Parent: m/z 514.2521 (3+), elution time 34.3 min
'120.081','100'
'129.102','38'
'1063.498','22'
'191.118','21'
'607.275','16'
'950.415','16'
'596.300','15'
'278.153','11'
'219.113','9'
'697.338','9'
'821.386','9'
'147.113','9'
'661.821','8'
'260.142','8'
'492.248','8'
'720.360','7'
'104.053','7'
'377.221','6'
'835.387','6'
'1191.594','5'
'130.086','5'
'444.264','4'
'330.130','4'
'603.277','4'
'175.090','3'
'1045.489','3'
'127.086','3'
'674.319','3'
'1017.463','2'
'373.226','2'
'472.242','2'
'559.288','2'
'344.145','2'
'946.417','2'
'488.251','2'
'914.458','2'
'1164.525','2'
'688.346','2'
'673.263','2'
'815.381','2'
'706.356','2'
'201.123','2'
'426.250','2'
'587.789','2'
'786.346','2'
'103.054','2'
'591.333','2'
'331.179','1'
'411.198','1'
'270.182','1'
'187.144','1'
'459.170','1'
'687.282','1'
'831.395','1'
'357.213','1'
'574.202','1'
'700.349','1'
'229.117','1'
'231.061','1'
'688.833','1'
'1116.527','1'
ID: FAMKLDDLDDVMK
Chance of being right: 99%
Other contenders: none
Calculated monoisotopic mass: 1539.7313 Da
Error: +2.1 ppm
Explained intensity: 91%
Cleavages seen: 12 of 12
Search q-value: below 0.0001
Organism: Akkermansia muciniphila
Residues the ladder does not order: none
Fragment ions: 104.053 (Imm-M), 120.081 (Imm-F), 129.102 (y1-H2O), 130.086 (y1-NH3), 147.113 (y1), 191.118 (a2), 201.123 (int(LD-CO)), 219.113 (b2), 229.117 (int(LD)), 231.061 (int(DD)), 260.142 (y2-H2O), 278.153 (y2), 330.130 (int(DDV)), 331.179 (int(AMK)), 344.145 (int(LDD)), 357.213 (int(KLD)), 373.226 (int(MKL)), 377.221 (y3), 411.198 (b7++), 444.264 (int(AMKL)), 459.170 (int(DDLD)), 472.242 (int(KLDD)), 488.251 (int(MKLD)), 492.248 (y4), 587.789 (y10-NH3++), 591.333 (b5), 596.300 (y10++), 607.275 (y5), 661.821 (y11++), 688.346 (b6-H2O), 697.338 (y12++), 706.356 (b6), 720.360 (y6), 821.386 (b7), 835.387 (y7), 950.415 (y8), 1045.489 (y9-H2O), 1063.498 (y9), 1164.525 (b10), 1191.594 (y10)

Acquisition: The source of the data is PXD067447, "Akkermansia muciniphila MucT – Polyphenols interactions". Organism(s): Akkermansia muciniphila ATCC BAA-835. The study examines how the gut bacterium Akkermansia muciniphila MucT adapts at the proteome level to dietary proanthocyanidins, with attention to iron acquisition and xenosiderophore uptake. Cultures were grown in basal medium with cranberry PACs, grape skin PACs, urolithin A or a vehicle control, in triplicate, and harvested after 12 and 21 hours. Recorded for this sample: strain: MucT (ATCC BAA-835); material: cells; medium: basal medium; treatment: vehicle control; time: 12 h. Digestion was done with trypsin. Recorded with HCD fragmentation (instrument: Orbitrap Exploris 480).